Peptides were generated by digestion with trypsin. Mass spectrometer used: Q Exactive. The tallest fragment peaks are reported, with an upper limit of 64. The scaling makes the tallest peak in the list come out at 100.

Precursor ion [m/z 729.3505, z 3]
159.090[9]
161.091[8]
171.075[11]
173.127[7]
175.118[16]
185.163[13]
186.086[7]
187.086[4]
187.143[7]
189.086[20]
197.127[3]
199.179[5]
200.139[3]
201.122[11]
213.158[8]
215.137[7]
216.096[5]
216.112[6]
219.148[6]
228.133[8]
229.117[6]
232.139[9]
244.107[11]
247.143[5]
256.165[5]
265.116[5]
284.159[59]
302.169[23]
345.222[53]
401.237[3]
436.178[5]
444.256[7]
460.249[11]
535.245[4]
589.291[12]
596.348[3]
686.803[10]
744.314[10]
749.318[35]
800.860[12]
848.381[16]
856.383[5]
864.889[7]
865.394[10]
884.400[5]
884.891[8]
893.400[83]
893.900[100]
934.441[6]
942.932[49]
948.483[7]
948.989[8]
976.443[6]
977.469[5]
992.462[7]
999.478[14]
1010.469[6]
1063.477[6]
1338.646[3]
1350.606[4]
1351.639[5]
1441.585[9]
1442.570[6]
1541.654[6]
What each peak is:
y1	175.118
y2	232.139
y3	345.222
y4	460.249
y5	589.291
y6	749.318
y7	848.381
y8	976.443
y9	1063.477
y13²⁺	744.314
y14²⁺	800.860
y15²⁺	864.889
y16²⁺	893.400
y17²⁺	942.932
y18²⁺	999.478
b2	189.086
b3	302.169
b4	401.237
b10	1010.469
b13	1338.646
y15-NH3²⁺	856.383
y16-H2O²⁺	884.400
y16-NH3²⁺	884.891
b2-H2O	171.075
b3-H2O	284.159
b10-H2O	992.462
a2	161.091
int SL-CO	173.127
int IV-CO	185.163
int GQ	186.086
int TI-CO	187.143
int TI-H2O	197.127
int QV-CO	200.139
int SL	201.122
int IV	213.158
int TI	215.137
int SQ	216.096
int QV	228.133
int DI	229.117
int GQLD(+21.98)	436.178
y15²⁺ iso1	865.394
y16²⁺ iso1	893.900
Putative IDs:
1) STIVGQLDSSLSQVC(+57.02)EDIGR with a sodium ion in place of a proton (+21.982 Da) (unlocalised), fairly confident, 90%
Measured neutral mass: 2185.030 Da